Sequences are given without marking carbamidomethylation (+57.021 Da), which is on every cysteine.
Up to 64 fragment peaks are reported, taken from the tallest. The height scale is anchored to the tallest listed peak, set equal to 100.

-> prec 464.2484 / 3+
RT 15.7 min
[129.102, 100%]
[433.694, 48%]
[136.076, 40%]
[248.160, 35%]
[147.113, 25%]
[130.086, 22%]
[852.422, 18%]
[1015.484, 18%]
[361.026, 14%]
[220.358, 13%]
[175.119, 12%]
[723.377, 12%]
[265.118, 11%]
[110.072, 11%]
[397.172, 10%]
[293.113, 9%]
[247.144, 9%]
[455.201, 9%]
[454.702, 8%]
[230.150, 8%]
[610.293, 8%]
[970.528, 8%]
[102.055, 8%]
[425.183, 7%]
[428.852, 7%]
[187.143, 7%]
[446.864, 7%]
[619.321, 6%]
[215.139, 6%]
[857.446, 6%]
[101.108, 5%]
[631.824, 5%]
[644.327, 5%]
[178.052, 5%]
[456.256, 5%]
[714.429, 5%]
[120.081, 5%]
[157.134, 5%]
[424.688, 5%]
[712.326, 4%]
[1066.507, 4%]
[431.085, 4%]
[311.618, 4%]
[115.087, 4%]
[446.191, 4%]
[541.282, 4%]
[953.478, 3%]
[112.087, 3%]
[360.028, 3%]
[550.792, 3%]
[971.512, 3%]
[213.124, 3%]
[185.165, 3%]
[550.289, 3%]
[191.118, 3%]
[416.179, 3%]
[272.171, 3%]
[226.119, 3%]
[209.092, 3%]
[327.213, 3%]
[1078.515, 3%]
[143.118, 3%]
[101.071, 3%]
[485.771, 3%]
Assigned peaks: 147.11: y1 +K; 248.16: y2 +T; 644.33: y6; 857.45: y8 +GR; 970.53: y9 +L; 485.77: y9 2+; 550.29: y10 2+ +E; 631.82: y11 2+ +Y; 129.10: y1-H2O; 130.09: y1-NH3; 230.15: y2-H2O; 541.28: y10-H2O 2+; 101.11: a1; 327.21: internal-LGR; 397.17: internal-PPSN(+0.98); 456.26: internal-ELGR; 102.06: imm E; 112.09: imm R-NH3; 136.08: imm Y; 550.79: y10 2+ isotope
Possible peptides:
  KYELGRPPSN(+0.98)TK, probability 0.98
Mods: deamidation on N10
From protein: 40S ribosomal protein S8 (PF3D7_1408600, Q8IM10)
Residues: 26-37
Organism: Plasmodium falciparum
Stretches of unproven order: G5-R6, P7-N10

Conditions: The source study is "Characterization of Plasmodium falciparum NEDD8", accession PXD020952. Taxon: Plasmodium falciparum D10. Sample details: strain: D10; material: asexual erythrocytic stage parasites (saponin-isolated); genotype: expressing HA-tagged PfNEDD8; treatment: anti-HA immunoprecipitation; medium: RPMI1640-albumax in human erythrocytes; time: asynchronous culture; extract: anti-HA immunoprecipitate, in-gel trypsin digest. Proteins were proteolysed with trypsin. Fragmentation was carried out by HCD, with Q Exactive HF as the instrument.